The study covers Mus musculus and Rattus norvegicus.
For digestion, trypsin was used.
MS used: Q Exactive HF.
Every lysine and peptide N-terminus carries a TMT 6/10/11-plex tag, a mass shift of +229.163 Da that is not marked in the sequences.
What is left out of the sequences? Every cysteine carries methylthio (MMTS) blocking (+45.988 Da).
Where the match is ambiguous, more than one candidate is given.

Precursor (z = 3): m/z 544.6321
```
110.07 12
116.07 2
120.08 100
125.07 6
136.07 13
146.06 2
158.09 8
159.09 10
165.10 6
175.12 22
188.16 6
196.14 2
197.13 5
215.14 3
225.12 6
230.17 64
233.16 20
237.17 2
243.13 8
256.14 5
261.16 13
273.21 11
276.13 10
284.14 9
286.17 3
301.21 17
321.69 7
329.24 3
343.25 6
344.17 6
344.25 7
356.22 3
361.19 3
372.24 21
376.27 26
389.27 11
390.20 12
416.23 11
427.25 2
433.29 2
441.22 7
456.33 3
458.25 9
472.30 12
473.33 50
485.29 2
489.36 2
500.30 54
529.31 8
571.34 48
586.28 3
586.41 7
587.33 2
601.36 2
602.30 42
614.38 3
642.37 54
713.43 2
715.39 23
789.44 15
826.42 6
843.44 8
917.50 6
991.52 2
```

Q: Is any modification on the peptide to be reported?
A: No modifications to list.

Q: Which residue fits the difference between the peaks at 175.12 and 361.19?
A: Between the peaks lies a gap of 186.07, matching tryptophan (W), for which the residue mass is 186.08.

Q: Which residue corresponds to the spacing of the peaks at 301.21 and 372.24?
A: The spacing of 71.03 matches alanine (A), whose residue mass is 71.04.

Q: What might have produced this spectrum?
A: AAQAAFQLGSPWR
Confidence in the match: 99%

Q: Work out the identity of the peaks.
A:
mz,ion
120.08,imm. F
158.09,y1-NH3
159.09,imm. W
175.12,y1
230.17,cleaved tag
256.14,int(PW-CO)
273.21,a1
276.13,int(FQ)
284.14,int(PW)
301.21,b1
344.17,y2-NH3
344.25,a2
361.19,y2
372.24,b2
441.22,y3-NH3
458.25,y3
472.30,a3
500.30,b3
571.34,b4
602.30,y5
614.38,a5
642.37,b5
715.39,y6
789.44,b6
826.42,y7-NH3
843.44,y7
917.50,b7